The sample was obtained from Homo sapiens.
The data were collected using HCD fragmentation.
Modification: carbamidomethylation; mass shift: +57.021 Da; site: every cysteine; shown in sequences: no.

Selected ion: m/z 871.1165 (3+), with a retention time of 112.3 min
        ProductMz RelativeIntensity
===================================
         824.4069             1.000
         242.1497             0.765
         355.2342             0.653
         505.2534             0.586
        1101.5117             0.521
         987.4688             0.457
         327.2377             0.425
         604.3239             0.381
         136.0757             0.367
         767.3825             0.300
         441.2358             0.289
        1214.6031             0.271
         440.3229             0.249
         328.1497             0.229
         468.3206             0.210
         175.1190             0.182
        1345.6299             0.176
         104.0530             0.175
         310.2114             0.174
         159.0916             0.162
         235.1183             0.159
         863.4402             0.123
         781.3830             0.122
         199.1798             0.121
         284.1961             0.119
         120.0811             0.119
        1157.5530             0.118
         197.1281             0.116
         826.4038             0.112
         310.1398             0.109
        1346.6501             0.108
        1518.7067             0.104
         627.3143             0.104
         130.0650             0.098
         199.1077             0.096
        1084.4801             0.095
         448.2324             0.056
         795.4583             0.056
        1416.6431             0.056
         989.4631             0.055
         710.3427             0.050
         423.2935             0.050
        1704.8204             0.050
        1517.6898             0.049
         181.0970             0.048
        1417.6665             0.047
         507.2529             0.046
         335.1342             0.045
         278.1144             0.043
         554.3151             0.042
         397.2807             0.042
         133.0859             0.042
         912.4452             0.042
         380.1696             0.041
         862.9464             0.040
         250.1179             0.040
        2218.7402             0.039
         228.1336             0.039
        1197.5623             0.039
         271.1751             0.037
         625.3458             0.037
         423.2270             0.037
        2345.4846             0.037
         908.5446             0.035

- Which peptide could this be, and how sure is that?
  AGLILPTELWTAMLNYGYVGCIR (near certain, 99%)

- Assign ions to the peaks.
  y1: 175.1190
y3: 448.2324
y4: 505.2534
y5: 604.3239
y6: 767.3825
y7: 824.4069
y8: 987.4688
y9: 1101.5117
y10: 1214.6031
y11: 1345.6299
b3: 242.1497
b4: 355.2342
b5: 468.3206
b8: 795.4583
b9: 908.5446
y2-NH3: 271.1751
y9-NH3: 1084.4801
y10-NH3: 1197.5623
a4: 327.2377
a5: 440.3229
int. PT-H2O: 181.0970
int. PT: 199.1077
int. LN: 228.1336
int. NY-CO: 250.1179
int. NY: 278.1144
int. GLI: 284.1961
int. PTE-H2O: 310.1398
int. PTE: 328.1497
int. NYG: 335.1342
int. GLIL: 397.2807
int. LPTE: 441.2358
int. PTELW: 627.3143
immonium M: 104.0530
immonium Y: 136.0757
immonium W: 159.0916